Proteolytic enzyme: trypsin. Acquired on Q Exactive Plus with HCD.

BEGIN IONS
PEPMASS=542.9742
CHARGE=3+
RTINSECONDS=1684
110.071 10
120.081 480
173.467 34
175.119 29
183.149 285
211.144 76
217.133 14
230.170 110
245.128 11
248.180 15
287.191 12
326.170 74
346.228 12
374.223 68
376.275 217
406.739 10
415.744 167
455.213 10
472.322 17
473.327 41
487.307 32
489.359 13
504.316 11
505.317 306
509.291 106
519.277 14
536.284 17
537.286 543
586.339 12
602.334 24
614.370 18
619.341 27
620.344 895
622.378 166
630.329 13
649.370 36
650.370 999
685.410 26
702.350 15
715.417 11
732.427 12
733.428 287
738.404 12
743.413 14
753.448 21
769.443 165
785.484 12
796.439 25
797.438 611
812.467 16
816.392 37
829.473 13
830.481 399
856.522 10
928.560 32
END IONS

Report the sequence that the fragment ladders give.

In neutral form, the 3+ precursor at m/z 542.9742 has a mass of 1625.901 Da.

y ions: C-terminus first, starting mass water plus a proton (19.018):
y1 376.275: +357.257 = K(+229.16)
y2 505.317: +129.042 = E
y3 620.344: +115.027 = D
y4 733.428: +113.084 = L/I
y5 830.481: +97.053 = P
Taking the last y ion from MH+ leaves 796.43 = a gap of unknown composition

Start at 1.007 (a proton) and follow the b series from the N-terminus:
b1 287.191: +286.184 = G with the terminal +229.16
b2 374.223: +87.032 = S
b3 537.286: +163.063 = Y
b4 650.370: +113.084 = L/I
b5 797.438: +147.068 = F

Calculated mass 1625.907 Da; matched peptide [+229.1629]-GSYLFPIDEK[+229.1629]. The masses do not tell L from I, so that choice is not read from the ladders.

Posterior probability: 99%
Fragment assignments: 376.275: y1 | 505.317: y2 | 620.344: y3 | 733.428: y4 | 830.481: y5 | 415.744: y5^2 | 287.191: b1 | 374.223: b2 | 537.286: b3 | 650.370: b4 | 797.438: b5 | 487.307: y2-H2O | 602.334: y3-H2O | 715.417: y4-H2O | 812.467: y5-H2O | 406.739: y5-H2O^2 | 519.277: b3-H2O | 346.228: a2 | 509.291: a3 | 622.378: a4 | 769.443: a5 | 183.149: int(PI-CO) | 211.144: int(PI) | 217.133: int(FP-CO) | 245.128: int(FP) | 326.170: int(PID) | 455.213: int(PIDE) | 120.081: imm. F | 230.170: whole tag